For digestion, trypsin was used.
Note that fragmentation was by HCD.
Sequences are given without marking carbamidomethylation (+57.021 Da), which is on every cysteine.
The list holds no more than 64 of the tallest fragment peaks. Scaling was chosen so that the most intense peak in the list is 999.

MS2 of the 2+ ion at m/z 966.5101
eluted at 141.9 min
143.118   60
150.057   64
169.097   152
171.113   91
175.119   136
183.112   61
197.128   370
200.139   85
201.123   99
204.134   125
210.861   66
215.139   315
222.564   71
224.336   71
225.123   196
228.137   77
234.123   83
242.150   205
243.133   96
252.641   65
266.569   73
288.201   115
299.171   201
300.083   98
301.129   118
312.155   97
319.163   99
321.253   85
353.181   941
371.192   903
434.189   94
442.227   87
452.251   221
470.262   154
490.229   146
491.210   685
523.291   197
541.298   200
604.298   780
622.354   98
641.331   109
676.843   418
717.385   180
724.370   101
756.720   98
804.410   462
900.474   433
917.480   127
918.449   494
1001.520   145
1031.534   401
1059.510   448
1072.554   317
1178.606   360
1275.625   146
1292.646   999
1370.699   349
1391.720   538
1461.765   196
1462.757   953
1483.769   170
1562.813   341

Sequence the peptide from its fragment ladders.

The precursor ion at m/z 966.5101 carries charge 2+, so its neutral mass is 1931.006 Da.

y series, C-terminal residue first, counted from water plus a proton (19.018):
y2 204.134: +185.116 = maybe G + K; order not shown
y3 319.163: +115.029 = D
y4 434.189: +115.026 = tentatively D
y5 491.210: +57.021 = G
y6 604.298: +113.088 = L/I
y7 717.385: +113.087 = L/I
y8 804.410: +87.025 = S
y9 918.449: +114.039 = N
y10 1031.534: +113.085 = L/I
y11 1178.606: +147.072 = F
y12 1292.646: +114.040 = N
y13 1391.720: +99.074 = V
y14 1462.757: +71.037 = A
Last y -> MH+ (whole peptide): 469.26 = a gap (residues unknown)

b series read N-terminus first; origin at a proton (1.007):
b2 243.133: +242.126 = maybe E + L/I, or K + N; order not shown
b3 371.192: +128.059 = Q
b4 470.262: +99.070 = V
b5 541.298: +71.036 = A

From these steps alone: <242.126>QVAVNFLNSLLG<115.026>D<185.116>. Any L could be I.

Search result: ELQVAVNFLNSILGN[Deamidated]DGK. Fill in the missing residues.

242.126: EL, 242.127 by calculation
115.026: N[Deamidated], 115.027 by calculation
185.116: GK, 185.116 by calculation
Total: 1931.000 Da calculated, 1931.006 Da from the precursor.

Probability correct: 0.98
Marked peaks:
204.13 → y2
319.16 → y3
434.19 → y4
491.21 → y5
604.30 → y6
717.39 → y7
804.41 → y8
918.45 → y9
1031.53 → y10
1178.61 → y11
1292.65 → y12
1391.72 → y13
1462.76 → y14
243.13 → b2
371.19 → b3
470.26 → b4
541.30 → b5
1275.63 → y12-NH3
225.12 → b2-H2O
353.18 → b3-H2O
452.25 → b4-H2O
523.29 → b5-H2O
622.35 → b6-H2O
215.14 → a2
143.12 → internal-VA-CO
171.11 → internal-VA
183.11 → internal-SI-H2O
201.12 → internal-SI
242.15 → internal-LQ
299.17 → internal-QVA